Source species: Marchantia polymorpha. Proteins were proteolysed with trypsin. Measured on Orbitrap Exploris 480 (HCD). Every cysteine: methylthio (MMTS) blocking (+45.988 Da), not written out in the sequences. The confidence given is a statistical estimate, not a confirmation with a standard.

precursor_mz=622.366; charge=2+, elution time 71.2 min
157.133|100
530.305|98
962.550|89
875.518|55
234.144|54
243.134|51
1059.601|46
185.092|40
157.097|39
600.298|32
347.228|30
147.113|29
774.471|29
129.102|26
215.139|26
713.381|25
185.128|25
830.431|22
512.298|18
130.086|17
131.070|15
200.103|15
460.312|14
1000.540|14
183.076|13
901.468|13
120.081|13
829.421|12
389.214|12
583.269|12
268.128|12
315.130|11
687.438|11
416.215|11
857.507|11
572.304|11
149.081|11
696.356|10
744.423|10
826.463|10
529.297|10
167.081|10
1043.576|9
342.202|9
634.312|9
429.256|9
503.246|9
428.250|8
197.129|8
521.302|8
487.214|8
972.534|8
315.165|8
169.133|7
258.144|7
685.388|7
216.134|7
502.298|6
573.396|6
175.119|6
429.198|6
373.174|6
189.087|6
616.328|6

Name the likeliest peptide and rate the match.
#1 ALPSTSNLIISK: 0.99

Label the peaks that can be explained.
m/z 129.102: y(1)-H2O
m/z 130.086: y(1)-NH3
m/z 147.113: y(1)
m/z 157.097: internal PS-CO
m/z 157.133: a(2)
m/z 167.081: internal PS-H2O
m/z 185.092: internal PS
m/z 185.128: b(2)
m/z 189.087: internal ST
m/z 216.134: y(2)-H2O
m/z 234.144: y(2)
m/z 315.165: internal SNL
m/z 347.228: y(3)
m/z 373.174: internal PSTS
m/z 416.215: internal TSNL
m/z 428.250: internal SNLI
m/z 429.256: y(8)-H2O(2+)
m/z 460.312: y(4)
m/z 487.214: internal PSTSN
m/z 521.302: y(10)-H2O(2+)
m/z 530.305: y(10)(2+)
m/z 573.396: y(5)
m/z 600.298: internal PSTSNL
m/z 687.438: y(6)
m/z 774.471: y(7)
m/z 857.507: y(8)-H2O
m/z 875.518: y(8)
m/z 962.550: y(9)
m/z 1059.601: y(10)

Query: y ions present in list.
y1, y2, y3, y4, y5, y6, y7, y8, y9 and y10.

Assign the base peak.
The ion a(2) accounts for m/z 157.133: the first 2 residues (AL), charge 1+, minus CO.